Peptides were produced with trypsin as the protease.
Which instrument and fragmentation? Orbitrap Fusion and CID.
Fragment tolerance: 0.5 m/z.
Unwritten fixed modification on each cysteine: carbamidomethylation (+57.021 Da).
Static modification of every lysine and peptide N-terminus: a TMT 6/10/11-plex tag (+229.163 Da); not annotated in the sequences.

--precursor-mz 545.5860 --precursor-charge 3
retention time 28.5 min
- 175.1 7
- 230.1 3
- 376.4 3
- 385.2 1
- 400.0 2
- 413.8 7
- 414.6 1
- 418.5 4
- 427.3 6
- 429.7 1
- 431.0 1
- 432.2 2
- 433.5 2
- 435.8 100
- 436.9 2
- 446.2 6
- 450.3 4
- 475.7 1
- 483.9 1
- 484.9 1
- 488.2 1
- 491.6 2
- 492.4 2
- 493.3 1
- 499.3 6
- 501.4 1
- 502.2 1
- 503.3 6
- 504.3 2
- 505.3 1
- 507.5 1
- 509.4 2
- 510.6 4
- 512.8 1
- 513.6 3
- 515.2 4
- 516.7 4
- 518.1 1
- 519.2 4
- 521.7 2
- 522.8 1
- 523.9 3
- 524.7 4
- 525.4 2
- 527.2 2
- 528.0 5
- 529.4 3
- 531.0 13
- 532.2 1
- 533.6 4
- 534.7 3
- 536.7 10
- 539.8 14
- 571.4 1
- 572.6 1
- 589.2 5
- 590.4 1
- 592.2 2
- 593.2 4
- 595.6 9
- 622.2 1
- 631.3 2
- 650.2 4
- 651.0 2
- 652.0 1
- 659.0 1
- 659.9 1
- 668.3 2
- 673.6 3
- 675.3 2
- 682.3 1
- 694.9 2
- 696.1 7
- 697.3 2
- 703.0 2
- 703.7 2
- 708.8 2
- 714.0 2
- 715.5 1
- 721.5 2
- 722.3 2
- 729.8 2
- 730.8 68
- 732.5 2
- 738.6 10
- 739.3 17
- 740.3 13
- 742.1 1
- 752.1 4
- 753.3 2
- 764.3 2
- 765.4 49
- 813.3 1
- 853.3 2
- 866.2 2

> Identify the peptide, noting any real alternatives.
SEGFDTYRCDR
P(correct): 0.99

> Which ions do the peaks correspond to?
175.1 = y1; 435.8 = y6^2; 446.2 = b2; 450.3 = y3; 503.3 = b3; 504.3 = b3 M+1; 515.2 = b7^2; 539.8 = p-H2O^3; 589.2 = y4-NH3; 590.4 = y4-NH3 M+1; 595.6 = y9^2; 730.8 = b10^2; 765.4 = b5

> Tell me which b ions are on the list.
b2, b3, b5, b7 and b10.